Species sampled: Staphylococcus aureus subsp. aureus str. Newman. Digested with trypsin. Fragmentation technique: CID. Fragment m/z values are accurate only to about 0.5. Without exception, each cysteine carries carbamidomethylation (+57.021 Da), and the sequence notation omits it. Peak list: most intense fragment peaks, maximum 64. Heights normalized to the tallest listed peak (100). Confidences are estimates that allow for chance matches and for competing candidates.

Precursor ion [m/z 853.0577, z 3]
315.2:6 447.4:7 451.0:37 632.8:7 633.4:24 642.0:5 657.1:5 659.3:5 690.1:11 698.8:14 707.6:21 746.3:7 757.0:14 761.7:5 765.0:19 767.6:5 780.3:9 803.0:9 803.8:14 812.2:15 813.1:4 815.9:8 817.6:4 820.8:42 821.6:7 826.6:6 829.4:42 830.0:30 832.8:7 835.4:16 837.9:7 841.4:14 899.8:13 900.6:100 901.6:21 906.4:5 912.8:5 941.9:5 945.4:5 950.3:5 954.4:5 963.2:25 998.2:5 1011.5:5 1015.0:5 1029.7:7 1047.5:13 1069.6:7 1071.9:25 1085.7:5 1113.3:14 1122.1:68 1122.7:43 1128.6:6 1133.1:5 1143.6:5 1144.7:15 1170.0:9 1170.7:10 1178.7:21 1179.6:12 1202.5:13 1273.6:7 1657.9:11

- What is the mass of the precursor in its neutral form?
  M = (m/z − 1.00728) × 3 = 2556.151 Da.

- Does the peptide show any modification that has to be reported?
  Yes, it has a heavy SILAC label on K22.

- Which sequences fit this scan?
  NSITNESHWTNEDEPGLSVYEK[Label:13C(6)15N(2)]
ID confidence: 0.99

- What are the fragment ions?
  - 447.4: y3
- 633.4: y5
- 803.8: y7
- 900.6: y8
- 451.0: y8^2
- 1029.7: y9
- 1144.7: y10
- 1273.6: y11
- 837.9: y14^2
- 950.3: y16^2
- 1071.9: y18^2
- 1122.1: y19^2
- 1178.7: y20^2
- 315.2: b3
- 659.3: b6
- 1069.6: b9
- 1170.7: b10
- 707.6: b12^2
- 765.0: b13^2
- 1657.9: b14
- 829.4: b14^2
- 963.2: b17^2
- 1202.5: b21^2
- 1011.5: y9-H2O
- 1113.3: y19-H2O^2
- 820.8: b14-H2O^2
- 698.8: b12-H2O^2 or b12-NH3^2
- 901.6: y8 iso1

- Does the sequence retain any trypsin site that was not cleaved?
  Zero.